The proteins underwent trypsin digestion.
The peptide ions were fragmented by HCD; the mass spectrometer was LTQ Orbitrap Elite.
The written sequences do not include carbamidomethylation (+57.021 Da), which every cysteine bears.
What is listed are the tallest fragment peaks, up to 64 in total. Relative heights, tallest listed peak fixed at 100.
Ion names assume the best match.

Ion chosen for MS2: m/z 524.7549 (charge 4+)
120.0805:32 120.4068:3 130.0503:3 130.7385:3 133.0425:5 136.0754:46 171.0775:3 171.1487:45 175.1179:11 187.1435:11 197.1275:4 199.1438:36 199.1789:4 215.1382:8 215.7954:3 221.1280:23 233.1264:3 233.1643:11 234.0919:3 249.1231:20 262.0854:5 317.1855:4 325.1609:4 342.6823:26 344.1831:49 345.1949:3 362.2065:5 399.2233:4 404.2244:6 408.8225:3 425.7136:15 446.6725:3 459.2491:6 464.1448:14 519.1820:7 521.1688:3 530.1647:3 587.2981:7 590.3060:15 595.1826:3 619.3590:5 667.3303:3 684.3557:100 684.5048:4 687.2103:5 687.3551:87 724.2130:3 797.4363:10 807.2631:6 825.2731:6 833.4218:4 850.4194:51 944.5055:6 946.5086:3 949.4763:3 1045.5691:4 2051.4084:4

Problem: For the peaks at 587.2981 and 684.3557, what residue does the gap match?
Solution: They sit 97.0576 apart, and that matches proline (P) (residue mass 97.0528).

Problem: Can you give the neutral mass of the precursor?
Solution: By the relation M = (m/z − 1.00728) × 4, M is 2094.990 Da.

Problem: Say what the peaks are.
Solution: 175.1179 (y1) | 459.2491 (y3) | 587.2981 (y4) | 684.3557 (y5) | 342.6823 (y5^2) | 797.4363 (y6) | 399.2233 (y6^2) | 944.5055 (y7) | 1045.5691 (y8) | 262.0854 (b2) | 464.1448 (b4) | 595.1826 (b5) | 825.2731 (b7) | 667.3303 (y5-NH3) | 807.2631 (b7-H2O) | 133.0425 (a1) | 234.0919 (a2) | 344.1831 (ETI internal) | 362.2065 (LTF internal) | 120.0805 (immonium F)

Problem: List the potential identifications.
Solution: CTSDMETILTFIPQFHR (confidence 99%)

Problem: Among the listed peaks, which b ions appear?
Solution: b2, b4, b5 and b7.

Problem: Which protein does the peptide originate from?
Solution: Multimerin-1 (MMRN1, Q13201), residues 765 to 781.